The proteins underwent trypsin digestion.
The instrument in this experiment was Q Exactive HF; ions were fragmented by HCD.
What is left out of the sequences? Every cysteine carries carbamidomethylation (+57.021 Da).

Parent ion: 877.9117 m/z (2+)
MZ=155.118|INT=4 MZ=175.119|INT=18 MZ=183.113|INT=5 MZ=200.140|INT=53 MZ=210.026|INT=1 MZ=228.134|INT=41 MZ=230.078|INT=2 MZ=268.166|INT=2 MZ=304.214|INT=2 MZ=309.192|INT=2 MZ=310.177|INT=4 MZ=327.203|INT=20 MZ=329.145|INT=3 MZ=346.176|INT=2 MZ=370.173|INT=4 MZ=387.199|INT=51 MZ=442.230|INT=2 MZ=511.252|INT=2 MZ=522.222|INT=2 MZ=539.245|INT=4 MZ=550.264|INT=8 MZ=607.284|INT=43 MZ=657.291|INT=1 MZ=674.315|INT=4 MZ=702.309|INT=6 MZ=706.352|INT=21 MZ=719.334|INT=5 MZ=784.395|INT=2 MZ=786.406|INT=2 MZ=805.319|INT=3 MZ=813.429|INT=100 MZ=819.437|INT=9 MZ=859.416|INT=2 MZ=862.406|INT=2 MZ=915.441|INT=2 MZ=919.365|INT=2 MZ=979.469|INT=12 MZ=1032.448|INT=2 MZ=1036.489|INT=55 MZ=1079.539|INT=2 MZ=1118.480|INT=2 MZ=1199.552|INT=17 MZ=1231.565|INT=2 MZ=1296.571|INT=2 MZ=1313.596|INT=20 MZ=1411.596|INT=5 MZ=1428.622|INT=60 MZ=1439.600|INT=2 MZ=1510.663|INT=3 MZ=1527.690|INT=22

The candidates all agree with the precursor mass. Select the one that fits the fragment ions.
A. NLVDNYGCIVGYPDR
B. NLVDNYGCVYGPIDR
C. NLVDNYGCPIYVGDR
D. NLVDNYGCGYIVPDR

A. Matching the b and y ions to the spectrum gives 16 for A, 13 for B, 13 for C and 14 for D.

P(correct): 0.99
Fragment matches: {"175.12": "y1", "387.20": "y3", "550.26": "y4", "607.28": "y5", "706.35": "y6", "819.44": "y7", "979.47": "y8", "1036.49": "y9", "1199.55": "y10", "1313.60": "y11", "1428.62": "y12", "1527.69": "y13", "228.13": "b2", "327.20": "b3", "442.23": "b4", "719.33": "b6", "370.17": "y3-NH3", "1296.57": "y11-NH3", "1411.60": "y12-NH3", "1510.66": "y13-NH3", "309.19": "b3-H2O", "310.18": "b3-NH3", "539.25": "b5-NH3", "702.31": "b6-NH3", "919.37": "b8-NH3", "1032.45": "b9-NH3", "200.14": "a2", "230.08": "DN internal", "329.15": "VDN internal"}